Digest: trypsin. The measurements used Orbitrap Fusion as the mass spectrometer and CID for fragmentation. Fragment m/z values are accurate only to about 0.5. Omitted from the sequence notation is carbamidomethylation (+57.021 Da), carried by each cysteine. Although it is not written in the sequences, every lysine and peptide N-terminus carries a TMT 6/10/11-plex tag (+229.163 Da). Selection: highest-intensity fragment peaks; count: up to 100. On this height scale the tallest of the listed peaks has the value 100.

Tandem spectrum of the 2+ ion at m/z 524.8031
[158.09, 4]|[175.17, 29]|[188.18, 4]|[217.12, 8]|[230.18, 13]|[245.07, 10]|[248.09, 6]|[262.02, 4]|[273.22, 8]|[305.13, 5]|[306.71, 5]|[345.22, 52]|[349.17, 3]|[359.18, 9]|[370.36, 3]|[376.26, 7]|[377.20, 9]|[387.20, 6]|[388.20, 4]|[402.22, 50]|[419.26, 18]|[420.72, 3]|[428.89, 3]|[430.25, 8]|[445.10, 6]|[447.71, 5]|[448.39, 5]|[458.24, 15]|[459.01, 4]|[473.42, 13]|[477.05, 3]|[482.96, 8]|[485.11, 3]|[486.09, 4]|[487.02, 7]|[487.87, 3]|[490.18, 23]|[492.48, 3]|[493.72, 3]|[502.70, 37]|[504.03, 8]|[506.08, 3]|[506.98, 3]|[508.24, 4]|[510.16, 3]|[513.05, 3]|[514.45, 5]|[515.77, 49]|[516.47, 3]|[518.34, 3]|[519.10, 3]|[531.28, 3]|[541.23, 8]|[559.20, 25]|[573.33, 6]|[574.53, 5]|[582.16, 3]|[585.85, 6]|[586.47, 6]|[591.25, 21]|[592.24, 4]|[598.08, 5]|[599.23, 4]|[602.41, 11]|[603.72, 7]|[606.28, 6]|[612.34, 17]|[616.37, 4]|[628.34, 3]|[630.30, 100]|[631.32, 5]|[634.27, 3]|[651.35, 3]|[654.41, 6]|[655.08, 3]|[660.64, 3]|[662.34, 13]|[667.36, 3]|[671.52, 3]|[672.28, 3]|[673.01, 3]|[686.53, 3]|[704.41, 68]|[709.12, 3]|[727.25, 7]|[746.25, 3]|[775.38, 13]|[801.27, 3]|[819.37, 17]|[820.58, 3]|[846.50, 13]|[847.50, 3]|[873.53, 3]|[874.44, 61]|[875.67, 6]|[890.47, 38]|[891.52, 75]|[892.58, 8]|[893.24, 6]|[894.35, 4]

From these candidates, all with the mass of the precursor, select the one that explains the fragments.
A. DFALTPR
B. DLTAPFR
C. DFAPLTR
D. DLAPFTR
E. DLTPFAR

It is B, DLTAPFR. b and y ion matches: 6 for A, 11 for B, 7 for C, 6 for D and 8 for E.

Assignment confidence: 99%
Peak identities: 158.09 y1-NH3+ | 175.17 y1+ | 305.13 y2-NH3+ | 345.22 b1+ | 402.22 y3-NH3+ | 419.26 y3+ | 430.25 a2+ | 458.24 b2+ | 490.18 y4+ | 515.77 prec-H2O++ | 531.28 a3+ | 541.23 b3-H2O+ | 559.20 b3+ | 591.25 y5+ | 592.24 y5+ isotope | 612.34 b4-H2O+ | 630.30 b4+ | 631.32 b4+ isotope | 704.41 y6+ | 874.44 b6+